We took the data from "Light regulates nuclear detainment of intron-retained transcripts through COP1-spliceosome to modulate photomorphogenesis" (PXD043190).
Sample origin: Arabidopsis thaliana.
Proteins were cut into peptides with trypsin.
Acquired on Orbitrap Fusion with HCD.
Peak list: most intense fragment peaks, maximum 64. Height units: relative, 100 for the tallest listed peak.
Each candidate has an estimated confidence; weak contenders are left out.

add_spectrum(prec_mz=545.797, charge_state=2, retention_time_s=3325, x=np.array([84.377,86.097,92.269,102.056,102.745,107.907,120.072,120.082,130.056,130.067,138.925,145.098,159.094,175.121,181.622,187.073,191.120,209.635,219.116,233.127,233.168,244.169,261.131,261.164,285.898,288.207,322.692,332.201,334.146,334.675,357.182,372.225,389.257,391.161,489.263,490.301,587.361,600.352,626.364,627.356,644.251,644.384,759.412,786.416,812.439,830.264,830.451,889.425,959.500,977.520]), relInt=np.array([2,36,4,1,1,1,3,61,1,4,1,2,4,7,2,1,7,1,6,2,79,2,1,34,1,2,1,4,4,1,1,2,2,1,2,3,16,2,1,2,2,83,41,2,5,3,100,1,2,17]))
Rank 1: LFADGPTTIR - 0.99
Modified residues: none
Calculated mass: 1089.5819 Da
Matched intensity: 91%
Cleavages seen: 9 of 9
Observed mass: 1089.579 Da
Cleavage: one end was not made by the enzyme
Fragment assignments:
  175.121 y1
  288.207 y2
  389.257 y3
  490.301 y4
  587.361 y5
  644.384 y6
  322.692 y6++
  759.412 y7
  830.451 y8
  977.520 y9
  489.263 y9++
  261.164 b2
  332.201 b3
  372.225 y3-NH3
  626.364 y6-H2O
  627.356 y6-NH3
  812.439 y8-H2O
  959.500 y9-H2O
  233.168 a2
  187.073 internal-AD
  191.120 internal-FA-CO
  219.116 internal-FA
  334.146 internal-FAD
  357.182 internal-GPTT
  86.097 Imm-L/I
  120.082 Imm-F